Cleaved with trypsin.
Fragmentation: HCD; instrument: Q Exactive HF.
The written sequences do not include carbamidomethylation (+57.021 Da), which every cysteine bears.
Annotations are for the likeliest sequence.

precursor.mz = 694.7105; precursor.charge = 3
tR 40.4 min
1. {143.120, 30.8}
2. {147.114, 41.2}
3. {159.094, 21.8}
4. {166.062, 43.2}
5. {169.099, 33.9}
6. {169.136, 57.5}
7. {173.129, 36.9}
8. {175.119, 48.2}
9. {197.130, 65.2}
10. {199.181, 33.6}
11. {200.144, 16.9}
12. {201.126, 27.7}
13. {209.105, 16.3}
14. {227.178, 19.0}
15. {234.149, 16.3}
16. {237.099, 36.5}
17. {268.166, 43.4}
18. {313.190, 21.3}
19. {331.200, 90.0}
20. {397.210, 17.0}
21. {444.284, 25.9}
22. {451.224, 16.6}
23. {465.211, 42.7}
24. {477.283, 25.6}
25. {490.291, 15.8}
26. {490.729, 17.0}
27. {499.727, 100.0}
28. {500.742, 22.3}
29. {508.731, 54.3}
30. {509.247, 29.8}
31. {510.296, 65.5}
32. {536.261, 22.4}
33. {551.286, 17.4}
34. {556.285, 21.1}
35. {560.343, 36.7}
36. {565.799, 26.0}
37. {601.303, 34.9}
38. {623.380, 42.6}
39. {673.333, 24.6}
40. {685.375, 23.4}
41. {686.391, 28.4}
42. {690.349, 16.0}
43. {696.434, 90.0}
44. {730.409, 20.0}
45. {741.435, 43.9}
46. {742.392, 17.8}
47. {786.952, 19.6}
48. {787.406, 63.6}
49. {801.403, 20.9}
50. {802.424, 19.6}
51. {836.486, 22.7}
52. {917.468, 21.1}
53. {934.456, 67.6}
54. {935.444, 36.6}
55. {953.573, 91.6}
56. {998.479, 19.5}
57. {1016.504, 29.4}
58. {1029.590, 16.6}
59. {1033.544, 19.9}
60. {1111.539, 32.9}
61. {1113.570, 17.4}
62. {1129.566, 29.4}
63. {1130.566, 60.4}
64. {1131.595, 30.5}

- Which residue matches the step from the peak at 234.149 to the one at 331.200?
  The peaks are 97.051 apart, matching proline (P) with residue mass 97.053.

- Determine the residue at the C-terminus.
  It is lysine (K).

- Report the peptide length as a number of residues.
  It contains 19 residues.

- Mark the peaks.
  y1 (147.11) | y2 (234.15) | y3 (331.20) | y4 (444.28) | y9 (953.57) | b1 (166.06) | b2 (237.10) | b4 (465.21) | b9 2+ (508.73) | y3-H2O (313.19) | b9-H2O 2+ (499.73) | b10-H2O (1111.54) | b13-NH3 2+ (690.35) | a2 (209.11) | int(PAV) (268.17) | int(PAVLE) (510.30) | int(PAVLEI) (623.38)

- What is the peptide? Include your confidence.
  (+27.99)-HALDAHQQSIPAVLEIPSK (85%)

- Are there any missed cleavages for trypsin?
  Missed cleavages: none.

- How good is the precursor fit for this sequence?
  Expected m/z 694.7041; deviation +9.2 ppm.